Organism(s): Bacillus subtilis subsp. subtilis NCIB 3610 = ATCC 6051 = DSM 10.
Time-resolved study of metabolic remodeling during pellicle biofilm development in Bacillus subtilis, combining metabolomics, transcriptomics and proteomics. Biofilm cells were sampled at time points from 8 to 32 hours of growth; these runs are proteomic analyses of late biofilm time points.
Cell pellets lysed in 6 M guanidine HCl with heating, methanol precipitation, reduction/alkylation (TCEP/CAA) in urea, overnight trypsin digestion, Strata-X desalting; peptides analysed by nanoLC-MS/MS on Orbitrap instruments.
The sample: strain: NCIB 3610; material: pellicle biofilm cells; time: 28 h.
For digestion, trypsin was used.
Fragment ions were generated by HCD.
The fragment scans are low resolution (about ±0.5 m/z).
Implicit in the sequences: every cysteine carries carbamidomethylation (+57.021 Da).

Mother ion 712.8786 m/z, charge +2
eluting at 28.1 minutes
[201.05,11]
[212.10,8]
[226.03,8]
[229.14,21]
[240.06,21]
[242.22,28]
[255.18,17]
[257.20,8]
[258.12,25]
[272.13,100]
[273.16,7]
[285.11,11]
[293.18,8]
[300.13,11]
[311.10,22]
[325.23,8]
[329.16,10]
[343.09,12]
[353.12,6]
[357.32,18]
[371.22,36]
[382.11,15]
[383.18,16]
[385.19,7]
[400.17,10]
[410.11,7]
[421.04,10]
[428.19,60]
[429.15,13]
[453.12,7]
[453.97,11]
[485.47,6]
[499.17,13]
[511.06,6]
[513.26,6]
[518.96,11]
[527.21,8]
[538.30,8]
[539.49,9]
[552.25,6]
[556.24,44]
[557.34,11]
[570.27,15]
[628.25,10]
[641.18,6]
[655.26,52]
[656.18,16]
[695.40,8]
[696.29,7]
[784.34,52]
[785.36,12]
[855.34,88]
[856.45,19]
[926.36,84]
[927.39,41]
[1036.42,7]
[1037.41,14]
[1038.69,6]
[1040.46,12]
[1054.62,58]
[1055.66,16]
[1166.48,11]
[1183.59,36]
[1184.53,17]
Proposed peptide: AAVEQAAEVQGVPR
ID confidence: 0.99
Other contenders: none
Precursor mass error: +0.5 ppm | Backbone bonds with an ion: 9 of 13 | Taxon: Bacillus subtilis | Precursor neutral mass: 1423.743 Da
Peak labels: 242.22 [b3], 255.18 [y2-NH3], 272.13 [y2], 343.09 [a4], 371.22 [y3 or b4], 410.11 [y4-H2O], 428.19 [y4], 429.15 [y4+i], 499.17 [b5], 538.30 [y5-H2O], 552.25 [b6-H2O], 556.24 [y5], 557.34 [y5+i], 570.27 [b6], 641.18 [b7], 655.26 [y6], 656.18 [y6+i], 784.34 [y7], 785.36 [y7+i], 855.34 [y8], 856.45 [y8+i], 926.36 [y9], 927.39 [y9+i], 1037.41 [b11-NH3 or y10-NH3], 1054.62 [y10], 1055.66 [y10+i], 1166.48 [y11-NH3], 1183.59 [y11], 1184.53 [y11+i]